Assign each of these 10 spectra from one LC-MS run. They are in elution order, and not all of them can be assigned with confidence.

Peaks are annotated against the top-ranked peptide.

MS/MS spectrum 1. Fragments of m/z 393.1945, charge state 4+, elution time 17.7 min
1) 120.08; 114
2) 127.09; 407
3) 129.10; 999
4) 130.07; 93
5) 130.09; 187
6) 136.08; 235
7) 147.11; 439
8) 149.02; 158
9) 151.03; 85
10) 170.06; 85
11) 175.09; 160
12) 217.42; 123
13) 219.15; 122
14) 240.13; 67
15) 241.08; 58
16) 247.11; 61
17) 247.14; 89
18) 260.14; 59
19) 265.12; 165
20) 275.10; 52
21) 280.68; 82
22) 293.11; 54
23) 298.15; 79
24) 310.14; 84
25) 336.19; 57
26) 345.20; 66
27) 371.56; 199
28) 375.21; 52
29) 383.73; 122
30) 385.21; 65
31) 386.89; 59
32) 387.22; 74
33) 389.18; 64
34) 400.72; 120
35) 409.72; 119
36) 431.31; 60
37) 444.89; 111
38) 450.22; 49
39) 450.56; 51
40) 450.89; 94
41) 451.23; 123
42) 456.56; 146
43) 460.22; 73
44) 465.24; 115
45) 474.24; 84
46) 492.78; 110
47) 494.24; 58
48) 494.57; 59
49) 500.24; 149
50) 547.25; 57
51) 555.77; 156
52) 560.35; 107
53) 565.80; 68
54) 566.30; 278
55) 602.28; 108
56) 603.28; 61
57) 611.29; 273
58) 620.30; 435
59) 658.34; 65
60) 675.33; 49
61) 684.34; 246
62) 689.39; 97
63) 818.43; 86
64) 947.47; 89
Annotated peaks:
mz,ion
147.11,y(1) +K
431.31,y(3) +KR
560.35,y(4) +E
280.68,y(4)^2+
689.39,y(5) +E
345.20,y(5)^2+
818.43,y(6) +E
409.72,y(6)^2+
474.24,b(4)
603.28,b(5) +E
129.10,y(1)-18
130.09,y(1)-17
336.19,y(5)-18^2+
400.72,y(6)-18^2+
947.47,y(7)-18
Assignment: QTIMEM[Oxidation]EEEKRK selected as M+2
Conf.: low
Other contenders: QTIM[Oxidation]EMEEEKRK selected as M+2 - very low
The doubt is over which residue is modified.

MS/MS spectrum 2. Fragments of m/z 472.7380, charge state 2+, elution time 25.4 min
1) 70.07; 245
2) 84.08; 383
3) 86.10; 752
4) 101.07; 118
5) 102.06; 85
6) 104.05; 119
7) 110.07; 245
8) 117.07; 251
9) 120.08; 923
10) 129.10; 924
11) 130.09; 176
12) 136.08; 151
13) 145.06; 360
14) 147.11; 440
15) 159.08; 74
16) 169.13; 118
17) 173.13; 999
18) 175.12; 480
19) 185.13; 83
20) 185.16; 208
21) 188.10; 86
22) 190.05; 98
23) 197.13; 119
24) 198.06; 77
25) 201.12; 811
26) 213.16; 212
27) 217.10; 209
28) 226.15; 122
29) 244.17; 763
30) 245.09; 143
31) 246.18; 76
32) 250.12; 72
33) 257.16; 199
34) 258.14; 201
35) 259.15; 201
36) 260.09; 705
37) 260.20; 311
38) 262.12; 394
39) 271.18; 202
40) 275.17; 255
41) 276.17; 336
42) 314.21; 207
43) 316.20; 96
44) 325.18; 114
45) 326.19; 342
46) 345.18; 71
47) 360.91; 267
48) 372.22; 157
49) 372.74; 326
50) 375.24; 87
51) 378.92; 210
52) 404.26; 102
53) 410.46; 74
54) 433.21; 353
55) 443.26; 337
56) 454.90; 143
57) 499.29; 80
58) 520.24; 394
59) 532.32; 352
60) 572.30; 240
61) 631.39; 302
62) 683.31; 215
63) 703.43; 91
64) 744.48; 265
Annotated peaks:
mz,ion
147.11,y(1) +K
244.17,y(2) +P
372.22,y(4) +GA
443.26,y(5) +A
572.30,y(6) +E
145.06,b(2) +SG
260.09,b(3) +D
129.10,y(1)-18
130.09,y(1)-17
226.15,y(2)-18
117.07,a(2)
70.07,imm(P)
84.08,imm(K-17)
86.10,imm(L/I)
102.06,imm(E)
Assignment: SGDLEAGAPK
Conf.: very high
PTMs: none
Formula: C39H65N11O16
Bonds covered: 7 of 9
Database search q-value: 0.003

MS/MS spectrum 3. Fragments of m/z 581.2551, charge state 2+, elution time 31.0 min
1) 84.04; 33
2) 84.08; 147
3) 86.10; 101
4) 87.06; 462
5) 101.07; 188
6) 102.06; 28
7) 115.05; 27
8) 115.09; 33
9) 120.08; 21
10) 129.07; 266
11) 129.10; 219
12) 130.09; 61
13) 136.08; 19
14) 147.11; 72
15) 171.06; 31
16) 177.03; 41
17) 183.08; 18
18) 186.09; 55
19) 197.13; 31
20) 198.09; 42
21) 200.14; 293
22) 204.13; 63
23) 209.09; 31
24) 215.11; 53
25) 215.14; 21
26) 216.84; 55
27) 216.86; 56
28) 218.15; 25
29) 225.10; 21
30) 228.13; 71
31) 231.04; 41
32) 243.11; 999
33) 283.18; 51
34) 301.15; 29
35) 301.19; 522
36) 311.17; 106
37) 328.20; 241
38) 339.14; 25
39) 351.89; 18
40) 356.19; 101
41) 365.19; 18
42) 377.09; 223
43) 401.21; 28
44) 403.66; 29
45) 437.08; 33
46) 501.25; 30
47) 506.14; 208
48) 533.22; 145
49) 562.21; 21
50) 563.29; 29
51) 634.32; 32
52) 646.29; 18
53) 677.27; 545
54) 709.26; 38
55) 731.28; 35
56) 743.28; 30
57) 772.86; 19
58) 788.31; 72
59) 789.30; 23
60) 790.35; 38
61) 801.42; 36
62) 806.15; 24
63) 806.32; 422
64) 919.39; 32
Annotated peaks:
mz,ion
147.11,y(1) +K
204.13,y(2) +G
301.19,y(3) +P
806.32,y(5) +PC[Glutathione]
403.66,y(5)^2+
919.39,y(6) +L
129.07,b(2) +GA
243.11,b(3) +N
356.19,b(4) +L
129.10,y(1)-18
130.09,y(1)-17
283.18,y(3)-18
225.10,b(3)-18
101.07,a(2)
215.11,a(3)
328.20,a(4)
186.09,int AN
200.14,int NL-28
228.13,int NL
506.14,int PC[Glutathione]
84.08,imm(K-17)
86.10,imm(L/I)
87.06,imm(N)
Assignment: GANLPC[Glutathione]PGK
Conf.: high
PTMs: glutathionylation on C6
Formula: C46H76N14O17S2
Bonds covered: 6 of 8
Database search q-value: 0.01

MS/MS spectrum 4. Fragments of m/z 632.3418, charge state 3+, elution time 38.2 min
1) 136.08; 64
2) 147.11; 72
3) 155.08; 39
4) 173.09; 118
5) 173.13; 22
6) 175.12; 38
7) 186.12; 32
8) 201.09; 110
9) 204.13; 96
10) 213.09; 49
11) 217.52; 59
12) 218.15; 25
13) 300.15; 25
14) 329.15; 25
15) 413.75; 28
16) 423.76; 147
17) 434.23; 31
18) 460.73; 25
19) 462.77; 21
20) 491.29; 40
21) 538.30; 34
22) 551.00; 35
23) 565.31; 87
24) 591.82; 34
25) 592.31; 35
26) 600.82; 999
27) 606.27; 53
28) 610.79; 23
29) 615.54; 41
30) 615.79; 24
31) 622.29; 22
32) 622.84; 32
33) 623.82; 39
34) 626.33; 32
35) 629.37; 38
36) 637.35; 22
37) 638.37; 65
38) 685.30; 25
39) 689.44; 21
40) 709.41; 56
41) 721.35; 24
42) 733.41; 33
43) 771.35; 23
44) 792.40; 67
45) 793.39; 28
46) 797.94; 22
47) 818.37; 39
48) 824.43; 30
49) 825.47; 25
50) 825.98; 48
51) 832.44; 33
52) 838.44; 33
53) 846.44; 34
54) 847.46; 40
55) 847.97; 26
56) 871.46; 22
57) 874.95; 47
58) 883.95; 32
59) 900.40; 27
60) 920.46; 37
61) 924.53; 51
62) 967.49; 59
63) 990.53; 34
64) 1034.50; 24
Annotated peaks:
mz,ion
147.11,y(1) +K
689.44,y(6)
413.75,y(7)^2+ +H
733.41,y(13)^2+
797.94,y(14)^2+ +E
847.46,y(15)^2+ +V
201.09,b(2) +AE
300.15,b(3) +V
824.43,b(8)-18
173.09,a(2)
626.33,p-17^3+
Assignment: AEVEGKDLPEHAVLKMK selected as M+1
Conf.: low

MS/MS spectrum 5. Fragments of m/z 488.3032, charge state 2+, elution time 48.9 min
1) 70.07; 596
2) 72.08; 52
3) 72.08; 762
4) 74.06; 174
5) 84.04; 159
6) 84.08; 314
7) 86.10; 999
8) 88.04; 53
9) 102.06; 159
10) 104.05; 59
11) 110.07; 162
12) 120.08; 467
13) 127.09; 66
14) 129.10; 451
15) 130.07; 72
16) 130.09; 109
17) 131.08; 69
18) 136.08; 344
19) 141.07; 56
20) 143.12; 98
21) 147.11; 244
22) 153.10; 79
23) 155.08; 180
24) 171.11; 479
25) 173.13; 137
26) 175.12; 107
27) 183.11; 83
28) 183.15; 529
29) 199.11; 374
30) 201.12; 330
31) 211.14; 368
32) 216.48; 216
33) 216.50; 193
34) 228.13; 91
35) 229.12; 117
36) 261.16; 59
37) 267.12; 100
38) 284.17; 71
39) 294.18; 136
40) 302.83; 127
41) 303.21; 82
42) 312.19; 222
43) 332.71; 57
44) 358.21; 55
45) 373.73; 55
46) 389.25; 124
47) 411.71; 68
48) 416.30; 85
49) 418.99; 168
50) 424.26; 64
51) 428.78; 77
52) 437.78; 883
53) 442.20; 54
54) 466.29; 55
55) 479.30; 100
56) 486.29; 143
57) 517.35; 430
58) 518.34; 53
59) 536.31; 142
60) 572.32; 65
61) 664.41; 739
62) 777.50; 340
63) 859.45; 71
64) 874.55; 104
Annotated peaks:
mz,ion
147.11,y(1) +K
303.21,y(2) +R
416.30,y(3) +L
517.35,y(4) +T
664.41,y(5) +F
332.71,y(5)^2+
777.50,y(6) +L
389.25,y(6)^2+
874.55,y(7) +P
437.78,y(7)^2+
199.11,b(2) +TP
312.19,b(3) +L
129.10,y(1)-18
130.09,y(1)-17
428.78,y(7)-18^2+
294.18,b(3)-18
74.06,a(1)
171.11,a(2)
479.30,p-18^2+
183.15,int PL-28
211.14,int PL
261.16,int LF
358.21,int PLF
70.07,imm(P)
84.08,imm(K-17)
86.10,imm(L/I)
120.08,imm(F)
Assignment: TPLFTLRK
Conf.: very high
PTMs: none
Formula: C46H78N12O11
Bonds covered: 7 of 7
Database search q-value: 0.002

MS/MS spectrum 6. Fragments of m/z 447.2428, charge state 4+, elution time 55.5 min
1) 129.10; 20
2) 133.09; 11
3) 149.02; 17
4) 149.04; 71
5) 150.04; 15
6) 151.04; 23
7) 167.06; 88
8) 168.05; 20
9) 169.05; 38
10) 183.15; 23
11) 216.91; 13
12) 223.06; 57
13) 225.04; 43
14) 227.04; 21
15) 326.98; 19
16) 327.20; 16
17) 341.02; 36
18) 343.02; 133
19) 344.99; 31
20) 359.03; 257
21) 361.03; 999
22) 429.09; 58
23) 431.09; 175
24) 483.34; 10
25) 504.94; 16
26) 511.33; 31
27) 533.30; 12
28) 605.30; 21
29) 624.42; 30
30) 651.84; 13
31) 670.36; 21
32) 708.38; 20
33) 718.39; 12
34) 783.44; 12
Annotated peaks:
mz,ion
533.30,y(5)
670.36,y(6) +H
783.44,y(7) +I
651.84,y(11)^2+
708.38,y(12)^2+ +L
504.94,y(13)^3+ +P
Assignment: SSVPLEDFKIHTGLSR
Conf.: high
PTMs: none
Formula: C79H128N22O25
Bonds covered: 6 of 15
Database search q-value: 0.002

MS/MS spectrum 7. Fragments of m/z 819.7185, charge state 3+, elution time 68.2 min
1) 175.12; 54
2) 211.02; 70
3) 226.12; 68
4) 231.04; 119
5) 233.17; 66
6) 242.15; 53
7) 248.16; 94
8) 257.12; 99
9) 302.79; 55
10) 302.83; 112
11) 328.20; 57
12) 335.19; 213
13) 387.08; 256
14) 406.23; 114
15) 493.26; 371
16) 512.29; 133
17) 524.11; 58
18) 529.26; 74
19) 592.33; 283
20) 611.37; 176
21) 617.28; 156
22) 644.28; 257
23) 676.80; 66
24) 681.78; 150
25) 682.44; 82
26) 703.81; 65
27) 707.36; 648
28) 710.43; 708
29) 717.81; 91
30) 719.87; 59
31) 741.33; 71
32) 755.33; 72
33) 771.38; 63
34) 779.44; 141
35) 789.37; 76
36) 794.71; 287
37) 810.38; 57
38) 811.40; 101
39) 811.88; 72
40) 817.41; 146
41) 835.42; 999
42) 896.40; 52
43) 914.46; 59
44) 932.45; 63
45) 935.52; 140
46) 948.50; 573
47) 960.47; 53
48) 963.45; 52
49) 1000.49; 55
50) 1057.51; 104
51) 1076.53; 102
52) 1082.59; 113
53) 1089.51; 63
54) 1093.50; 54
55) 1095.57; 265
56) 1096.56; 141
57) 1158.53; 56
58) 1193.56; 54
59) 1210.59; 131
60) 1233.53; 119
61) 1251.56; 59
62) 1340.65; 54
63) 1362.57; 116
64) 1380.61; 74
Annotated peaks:
mz,ion
248.16,y(2) +TK
335.19,y(3) +S
406.23,y(4) +A
493.26,y(5) +S
592.33,y(6) +V
707.36,y(7) +D
835.42,y(8) +Q
948.50,y(9) +L
1095.57,y(10) +F
1210.59,y(11) +D
1193.56,y(19)^2+
257.12,b(3) +AAN
512.29,b(5) +VR
611.37,b(6) +V
710.43,b(7) +V
1362.57,b(10) +C[Glutathione]ED
681.78,b(10)^2+
755.33,b(11)^2+ +F
811.88,b(12)^2+ +L
817.41,y(8)-18
682.44,a(7)
242.15,int LQ
Assignment: AANVRVVC[Glutathione]EDFLQDVSASTK
Conf.: high
PTMs: glutathionylation on C8
Formula: C101H165N29O38S2
Bonds covered: 15 of 19
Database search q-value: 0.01

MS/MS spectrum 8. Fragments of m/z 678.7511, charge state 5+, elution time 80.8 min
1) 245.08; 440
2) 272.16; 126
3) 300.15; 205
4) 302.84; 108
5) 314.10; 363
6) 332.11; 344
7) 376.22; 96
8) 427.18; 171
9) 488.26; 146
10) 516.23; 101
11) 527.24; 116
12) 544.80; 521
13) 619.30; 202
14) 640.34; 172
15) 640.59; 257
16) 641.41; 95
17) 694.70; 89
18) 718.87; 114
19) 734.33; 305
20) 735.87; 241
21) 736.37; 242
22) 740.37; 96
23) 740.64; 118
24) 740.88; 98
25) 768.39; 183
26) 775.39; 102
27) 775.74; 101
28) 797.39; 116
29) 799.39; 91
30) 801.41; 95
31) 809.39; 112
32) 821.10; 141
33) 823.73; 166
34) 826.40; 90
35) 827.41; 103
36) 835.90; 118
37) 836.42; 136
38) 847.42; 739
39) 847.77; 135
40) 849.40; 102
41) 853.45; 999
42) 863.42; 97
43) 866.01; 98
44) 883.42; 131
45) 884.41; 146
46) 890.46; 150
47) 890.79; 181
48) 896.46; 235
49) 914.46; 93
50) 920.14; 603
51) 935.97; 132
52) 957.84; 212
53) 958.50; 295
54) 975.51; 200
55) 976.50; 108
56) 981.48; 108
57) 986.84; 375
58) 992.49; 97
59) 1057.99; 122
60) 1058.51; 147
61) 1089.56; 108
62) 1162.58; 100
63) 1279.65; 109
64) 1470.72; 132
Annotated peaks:
mz,ion
376.22,y(3) +TQK
619.30,y(5) +NE
734.33,y(6) +D
847.42,y(7) +I
975.51,y(8) +K
488.26,y(8)^2+
544.80,y(9)^2+ +L
694.70,y(17)^3+
821.10,y(20)^3+ +HLE
1279.65,y(21)^2+ +P
853.45,y(21)^3+
896.46,y(22)^3+ +E
920.14,y(23)^3+ +A
957.84,y(24)^3+ +L
986.84,y(25)^3+ +S
300.15,b(3) +ALD
516.23,b(5) +ES
958.50,y(8)-17
740.37,y(12)-18^2+
272.16,a(3)
245.08,int DE
314.10,int DES-18
332.11,int DES
Assignment: ALDESLAEPHLEDRTLVFFDLKIDNETQK selected as M+3
Conf.: very high
PTMs: none
Formula: C150H236N38O51
Bonds covered: 14 of 28

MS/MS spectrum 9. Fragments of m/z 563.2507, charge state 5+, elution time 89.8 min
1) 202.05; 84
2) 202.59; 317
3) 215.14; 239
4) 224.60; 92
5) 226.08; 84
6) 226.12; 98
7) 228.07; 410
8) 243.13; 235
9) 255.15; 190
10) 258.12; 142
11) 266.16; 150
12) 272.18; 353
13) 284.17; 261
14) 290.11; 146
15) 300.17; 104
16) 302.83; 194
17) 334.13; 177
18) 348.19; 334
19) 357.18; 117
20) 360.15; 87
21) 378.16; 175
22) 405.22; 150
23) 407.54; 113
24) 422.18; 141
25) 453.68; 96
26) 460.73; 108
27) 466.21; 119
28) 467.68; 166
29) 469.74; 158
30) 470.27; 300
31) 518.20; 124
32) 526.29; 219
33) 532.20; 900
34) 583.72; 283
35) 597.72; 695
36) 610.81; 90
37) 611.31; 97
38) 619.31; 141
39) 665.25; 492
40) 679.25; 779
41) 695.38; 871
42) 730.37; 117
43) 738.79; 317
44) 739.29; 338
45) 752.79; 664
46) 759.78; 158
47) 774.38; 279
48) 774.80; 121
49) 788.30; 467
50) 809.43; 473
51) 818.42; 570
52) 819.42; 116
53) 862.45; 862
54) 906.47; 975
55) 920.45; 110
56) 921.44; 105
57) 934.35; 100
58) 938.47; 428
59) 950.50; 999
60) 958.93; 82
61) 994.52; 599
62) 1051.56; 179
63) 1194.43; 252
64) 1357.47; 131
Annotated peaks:
mz,ion
284.17,y(2) +HK
470.27,y(4) +SV
695.38,y(6) +PQ
348.19,y(6)^2+
809.43,y(7) +N
405.22,y(7)^2+
938.47,y(8) +E
469.74,y(8)^2+
1051.56,y(9) +L
526.29,y(9)^2+
619.31,y(10)^2+ +W
934.35,b(9)
1194.43,b(11) +EM
1357.47,b(12) +Y
266.16,y(2)-18
920.45,y(8)-18
921.44,y(8)-17
460.73,y(8)-18^2+
610.81,y(10)-17^2+
226.12,b(3)-18
357.18,int LEN
611.31,y(10)-17^2+ isotope
Assignment: SGVSSSYVEEMYFAWLENPQSVHK with a calcium ion in place of two protons (+37.947 Da); the site is not settled
Conf.: low

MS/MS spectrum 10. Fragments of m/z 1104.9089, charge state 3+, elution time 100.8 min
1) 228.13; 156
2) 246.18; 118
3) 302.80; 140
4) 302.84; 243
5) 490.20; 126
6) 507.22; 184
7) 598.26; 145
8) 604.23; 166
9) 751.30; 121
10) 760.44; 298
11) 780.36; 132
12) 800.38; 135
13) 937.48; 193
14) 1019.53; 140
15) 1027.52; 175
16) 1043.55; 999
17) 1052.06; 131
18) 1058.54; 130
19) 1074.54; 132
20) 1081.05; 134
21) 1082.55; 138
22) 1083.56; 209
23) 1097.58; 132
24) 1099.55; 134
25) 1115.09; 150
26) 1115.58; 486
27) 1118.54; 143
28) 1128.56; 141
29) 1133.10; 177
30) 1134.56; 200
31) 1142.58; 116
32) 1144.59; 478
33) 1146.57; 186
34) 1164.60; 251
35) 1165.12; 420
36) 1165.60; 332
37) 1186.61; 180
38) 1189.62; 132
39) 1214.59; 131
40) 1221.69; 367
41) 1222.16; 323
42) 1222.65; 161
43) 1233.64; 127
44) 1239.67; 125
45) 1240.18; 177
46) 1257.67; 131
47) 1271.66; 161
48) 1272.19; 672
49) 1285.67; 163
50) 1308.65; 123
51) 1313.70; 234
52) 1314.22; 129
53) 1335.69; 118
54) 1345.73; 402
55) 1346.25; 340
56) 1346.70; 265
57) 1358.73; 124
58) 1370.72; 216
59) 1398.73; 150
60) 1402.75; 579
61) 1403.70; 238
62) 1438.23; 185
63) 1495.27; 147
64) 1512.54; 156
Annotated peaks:
mz,ion
246.18,y(2) +VK
760.44,y(6)
1043.55,y(9) +PAD
1144.59,y(10) +T
1257.67,y(11) +L
1115.58,y(20)^2+
1165.12,y(21)^2+ +V
1272.19,y(23)^2+ +TL
1345.73,y(24)^2+ +F
1402.75,y(25)^2+ +N
1438.23,y(26)^2+ +A
1495.27,y(27)^2+ +N
507.22,b(5)
1027.52,b(19)^2+
1134.56,b(21)^2+ +LT
1239.67,y(11)-18
1240.18,y(23)-64^2+
490.20,b(5)-17
604.23,b(6)-17
751.30,b(7)-17
598.26,int PADWQ
Assignment: YGTNANFTLVQ[Deamidated]LDRLAGM[Oxidation]ALTPADWQTVVK selected as M+2
Conf.: high
PTMs: deamidation on Q11 and oxidation on M18
Formula: C148H232N38O46S
Bonds covered: 12 of 29

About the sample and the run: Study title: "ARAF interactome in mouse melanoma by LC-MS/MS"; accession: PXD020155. Sampled organism(s): Mus musculus. Sample details: strain: NRAS-mutated mouse melanoma cells; material: cultured melanoma cells; medium: HAM F-12 with 10% fetal bovine serum; extract: anti-ARAF immunoprecipitation, on-bead tryptic digest. The proteins were cleaved with trypsin. How were the spectra acquired? On Q Exactive HF-X, using HCD.